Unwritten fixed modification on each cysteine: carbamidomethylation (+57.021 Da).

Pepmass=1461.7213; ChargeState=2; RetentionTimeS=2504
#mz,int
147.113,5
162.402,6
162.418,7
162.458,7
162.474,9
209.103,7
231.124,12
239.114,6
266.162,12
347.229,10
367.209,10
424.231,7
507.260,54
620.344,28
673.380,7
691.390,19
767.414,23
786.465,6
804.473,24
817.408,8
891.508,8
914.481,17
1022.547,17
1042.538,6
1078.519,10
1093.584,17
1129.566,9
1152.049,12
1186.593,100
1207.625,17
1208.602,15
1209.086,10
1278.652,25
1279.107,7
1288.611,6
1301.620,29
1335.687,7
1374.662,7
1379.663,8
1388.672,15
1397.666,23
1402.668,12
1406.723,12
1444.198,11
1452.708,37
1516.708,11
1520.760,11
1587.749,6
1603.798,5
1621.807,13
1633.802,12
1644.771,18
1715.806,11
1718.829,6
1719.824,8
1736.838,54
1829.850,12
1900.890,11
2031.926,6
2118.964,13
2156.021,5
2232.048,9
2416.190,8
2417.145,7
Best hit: KHTGPGILSMANAGANTN(+0.98)GSQFFICTVK
Estimated confidence: near certain, 99%
Molecular formula: C126H200N36O40S2 | Calculated monoisotopic mass: 2921.4164 Da | Bond coverage: 24 of 27
Fragment assignments:
y_1 147.113
y_3 347.229
y_4 507.260
y_5 620.344
y_6 767.414
y_7 914.481
y_8 1042.538
y_9 1129.566
y_10 1186.593
y_11 1301.620
y_12 1402.668
y_13 1516.708
y_14 1587.749
y_15 1644.771
y_16 1715.806
y_17 1829.850
y_18 1900.890
y_19 2031.926
y_20 2118.964
y_21 2232.048
y_27²⁺ 1397.666
b_2 266.162
b_3 367.209
b_4 424.231
b_7 691.390
b_8 804.473
b_9 891.508
b_10 1022.547
b_11 1093.584
b_12 1207.625
b_13 1278.652
b_14 1335.687
b_15 1406.723
b_16 1520.760
b_17 1621.807
b_18 1736.838
b_22 2156.021
b_22²⁺ 1078.519
b_23²⁺ 1152.049
b_24 2416.190
b_25²⁺ 1288.611
b_27²⁺ 1388.672
b_7-H2O 673.380
b_8-H2O 786.465
b_17-H2O 1603.798
b_18-H2O 1718.829
b_18-NH3 1719.824
b_27-H2O²⁺ 1379.663
p-H2O²⁺ 1452.708
int HT 239.114

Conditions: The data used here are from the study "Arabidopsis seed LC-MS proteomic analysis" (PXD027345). The sample was prepared from Arabidopsis thaliana. The protein sample was treated with trypsin for digestion. Recorded with HCD fragmentation (instrument: Q Exactive HF).